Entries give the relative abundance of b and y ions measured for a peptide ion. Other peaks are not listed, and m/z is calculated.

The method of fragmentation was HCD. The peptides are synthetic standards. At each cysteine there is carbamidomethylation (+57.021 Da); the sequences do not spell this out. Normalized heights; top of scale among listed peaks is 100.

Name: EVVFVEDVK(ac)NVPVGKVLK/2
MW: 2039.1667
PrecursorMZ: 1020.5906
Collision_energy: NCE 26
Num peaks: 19
147.113 12 y(1)
229.118 29 b(2)
260.197 12 y(2)
328.187 36 b(3)
359.265 9 y(3)
475.255 41 b(4)
574.324 26 b(5)
740.503 100 y(7)
783.467 11 y(14)++
818.393 29 b(7)
857.001 57 y(15)++
906.535 39 y(16)++
917.461 27 b(8)
953.614 45 y(9)
1087.567 10 b(9)
1123.720 42 y(10)
1300.678 34 b(11)
1337.815 34 y(12)
1466.858 61 y(13)

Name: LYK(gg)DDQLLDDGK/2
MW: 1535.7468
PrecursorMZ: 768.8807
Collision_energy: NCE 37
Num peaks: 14
147.113 24 y(1)
204.134 100 y(2)
277.155 5 b(2)
319.161 70 y(3)
434.188 89 y(4)
519.293 41 b(3)
547.272 73 y(5)
660.356 43 y(6)
788.415 16 y(7)
877.405 6 b(6)
903.442 36 y(8)
990.489 4 b(7)
1018.469 75 y(9)
1260.607 22 y(10)

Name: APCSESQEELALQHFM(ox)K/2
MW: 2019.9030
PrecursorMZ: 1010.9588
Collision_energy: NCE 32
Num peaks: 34
147.113 9 y(1)
169.097 45 b(2)
294.148 49 y(2)
329.128 84 b(3)
416.160 35 b(4)
441.217 69 y(3)
545.202 52 b(5)
578.276 100 y(4)
632.234 19 b(6)
706.334 33 y(5)
760.293 21 b(7)
790.854 16 b(14)++
819.418 56 y(6)
846.898 6 y(14)++
864.388 7 b(15)++
889.336 28 b(8)
890.455 62 y(7)
926.914 13 y(15)++
937.906 7 b(16)++
975.440 67 y(16)++
1003.539 43 y(8)
1018.378 36 b(9)
1131.462 37 b(10)
1132.582 43 y(9)
1202.499 23 b(11)
1261.625 46 y(10)
1315.583 13 b(12)
1389.683 22 y(11)
1443.642 14 b(13)
1476.715 50 y(12)
1580.701 10 b(14)
1605.758 15 y(13)
1692.790 28 y(14)
1852.820 19 y(15)

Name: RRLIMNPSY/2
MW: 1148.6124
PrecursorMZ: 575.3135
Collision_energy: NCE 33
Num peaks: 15
182.081 19 y(1)
269.113 24 y(2)
270.192 5 b(4)++
313.210 6 b(2)
335.713 11 b(5)++
366.166 85 y(3)
392.734 100 b(6)++
426.294 2 b(3)
441.261 56 b(7)++
480.209 10 y(4)
484.777 71 b(8)++
539.378 6 b(4)
670.418 18 b(5)
784.461 48 b(6)
993.519 3 y(8)

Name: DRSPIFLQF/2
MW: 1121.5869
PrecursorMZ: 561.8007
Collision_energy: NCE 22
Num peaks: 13
166.086 31 y(1)
272.135 2 b(2)
294.145 40 y(2)
358.690 22 b(6)++
407.229 11 y(3)
415.232 84 b(7)++
479.261 33 b(8)++
554.297 8 y(4)
569.304 48 b(5)
716.373 100 b(6)
764.434 1 y(6)
829.457 83 b(7)
957.515 36 b(8)

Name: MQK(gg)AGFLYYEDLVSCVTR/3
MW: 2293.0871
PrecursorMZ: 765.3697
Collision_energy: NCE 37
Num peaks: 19
175.119 22 y(1)
260.106 13 b(2)
276.167 10 y(2)
361.187 4 y(6)++
375.235 6 y(3)
502.244 9 b(3)
535.266 18 y(4)
573.281 7 b(4)
622.298 100 y(5)
721.366 73 y(6)
777.371 8 b(6)
834.450 42 y(7)
890.455 15 b(7)
949.477 52 y(8)
1053.519 12 b(8)
1060.495 8 b(17)++
1078.520 41 y(9)
1241.583 23 y(10)
1404.646 6 y(11)